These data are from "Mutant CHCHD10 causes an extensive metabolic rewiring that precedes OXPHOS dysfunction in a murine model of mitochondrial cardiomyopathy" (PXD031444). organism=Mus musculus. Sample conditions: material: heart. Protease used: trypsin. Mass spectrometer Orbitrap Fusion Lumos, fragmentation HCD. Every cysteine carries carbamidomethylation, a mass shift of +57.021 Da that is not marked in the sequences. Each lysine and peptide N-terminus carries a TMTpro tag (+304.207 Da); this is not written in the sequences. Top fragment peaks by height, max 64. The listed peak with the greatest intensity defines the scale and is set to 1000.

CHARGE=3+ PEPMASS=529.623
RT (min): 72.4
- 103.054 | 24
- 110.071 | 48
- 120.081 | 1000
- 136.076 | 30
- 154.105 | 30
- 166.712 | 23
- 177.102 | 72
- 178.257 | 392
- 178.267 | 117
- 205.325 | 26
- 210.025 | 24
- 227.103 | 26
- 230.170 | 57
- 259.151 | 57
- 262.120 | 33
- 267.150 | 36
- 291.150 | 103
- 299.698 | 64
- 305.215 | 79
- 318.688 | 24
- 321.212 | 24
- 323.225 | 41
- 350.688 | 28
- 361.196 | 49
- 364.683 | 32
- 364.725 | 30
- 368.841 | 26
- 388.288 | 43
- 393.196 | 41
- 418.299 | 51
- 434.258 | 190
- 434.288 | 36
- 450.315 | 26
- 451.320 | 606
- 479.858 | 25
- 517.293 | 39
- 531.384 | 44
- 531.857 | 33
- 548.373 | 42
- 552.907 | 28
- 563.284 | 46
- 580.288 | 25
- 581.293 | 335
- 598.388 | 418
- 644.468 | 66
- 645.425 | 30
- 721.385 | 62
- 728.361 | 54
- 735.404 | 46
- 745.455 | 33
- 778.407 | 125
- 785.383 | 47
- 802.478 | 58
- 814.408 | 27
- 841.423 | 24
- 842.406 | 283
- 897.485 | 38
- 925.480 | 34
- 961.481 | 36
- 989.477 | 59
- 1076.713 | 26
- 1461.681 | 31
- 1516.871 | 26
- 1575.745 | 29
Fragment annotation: 120.08 [imm F], 262.12 [int(FGG)], 299.70 [y2^2+], 305.22 [cleaved tag], 434.26 [b1], 451.32 [y1], 517.29 [b2-CH4SO], 563.28 [b2-H2O], 581.29 [b2], 598.39 [y2], 721.39 [b4-CH4SO], 728.36 [b3], 745.46 [y3], 778.41 [b5-CH4SO], 785.38 [b4], 802.48 [y4], 814.41 [a5], 842.41 [b5], 925.48 [b6-CH4SO], 961.48 [a6], 989.48 [b6]
Top candidate: EM(ox)FGGFFK (prob. 99%)
Mods: oxidation on M2
Calculated mass: 1585.8460 Da
Share of listed intensity explained: 64%
Bond coverage: 7 of 7
Protein: Sorting nexin-5 (Snx5, Q9D8U8)